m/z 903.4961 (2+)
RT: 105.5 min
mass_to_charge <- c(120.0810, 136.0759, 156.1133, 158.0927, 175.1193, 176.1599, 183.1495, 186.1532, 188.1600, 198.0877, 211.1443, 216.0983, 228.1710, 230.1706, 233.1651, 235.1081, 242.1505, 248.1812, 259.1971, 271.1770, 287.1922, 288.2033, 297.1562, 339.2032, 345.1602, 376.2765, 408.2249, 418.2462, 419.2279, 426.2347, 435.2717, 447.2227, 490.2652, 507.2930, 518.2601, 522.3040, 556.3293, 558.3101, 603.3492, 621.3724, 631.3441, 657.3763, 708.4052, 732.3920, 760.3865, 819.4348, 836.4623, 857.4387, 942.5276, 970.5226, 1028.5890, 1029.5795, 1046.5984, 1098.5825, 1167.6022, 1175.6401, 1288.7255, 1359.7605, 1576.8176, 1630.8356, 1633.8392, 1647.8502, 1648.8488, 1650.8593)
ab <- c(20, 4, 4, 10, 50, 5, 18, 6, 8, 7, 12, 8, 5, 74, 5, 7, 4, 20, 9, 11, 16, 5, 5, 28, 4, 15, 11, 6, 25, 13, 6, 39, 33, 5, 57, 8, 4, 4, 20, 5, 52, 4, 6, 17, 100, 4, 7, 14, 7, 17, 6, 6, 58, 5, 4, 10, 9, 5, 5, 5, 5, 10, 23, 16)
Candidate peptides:
- (tmt)-GC(cam)ALEPIQSVSFLR | 0.99
Mods: a TMT 6/10/11-plex tag on the N-terminus and carbamidomethylation on C2; Theoretical neutral mass: 1804.9708 Da; Error: +3.8 ppm; Backbone bonds with an ion: 13 of 13; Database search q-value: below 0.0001; Source protein: Laminin subunit alpha-1 (Lama1, P19137); Measured neutral mass: 1804.978 Da; Residues the ladder does not order: none
Fragment ions: 120.0810 = imm. F | 158.0927 = y1-NH3 | 175.1193 = y1 | 183.1495 = internal PI-CO | 198.0877 = internal QS-H2O | 211.1443 = internal PI | 216.0983 = internal QS | 230.1706 = cleaved tag | 235.1081 = internal SF | 242.1505 = internal IQ | 259.1971 = a1 | 271.1770 = y2-NH3 | 287.1922 = b1 | 288.2033 = y2 | 339.2032 = internal PIQ | 345.1602 = internal C(cam)AL | 418.2462 = y3-NH3 | 419.2279 = a2 | 426.2347 = internal PIQS | 435.2717 = y3 | 447.2227 = b2 | 490.2652 = a3 | 518.2601 = b3 | 522.3040 = y4 | 603.3492 = a4 | 621.3724 = y5 | 631.3441 = b4 | 708.4052 = y6 | 732.3920 = a5 | 760.3865 = b5 | 819.4348 = y7-NH3 | 836.4623 = y7 | 857.4387 = b6 | 942.5276 = a7 | 970.5226 = b7 | 1028.5890 = y9-H2O | 1029.5795 = y9-NH3 | 1046.5984 = y9 | 1098.5825 = b8 | 1167.6022 = b9-H2O | 1175.6401 = y10 | 1288.7255 = y11 | 1359.7605 = y12

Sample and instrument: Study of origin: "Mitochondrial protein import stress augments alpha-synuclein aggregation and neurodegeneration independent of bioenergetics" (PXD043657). The sample material stems from Mus musculus. Recorded for this sample: material: spinal cord, Triton X-100 insoluble fraction; extract: 0.5% Triton X-100 insoluble fraction. Enzymatic digestion was performed using trypsin. Data were collected on Orbitrap Fusion Lumos.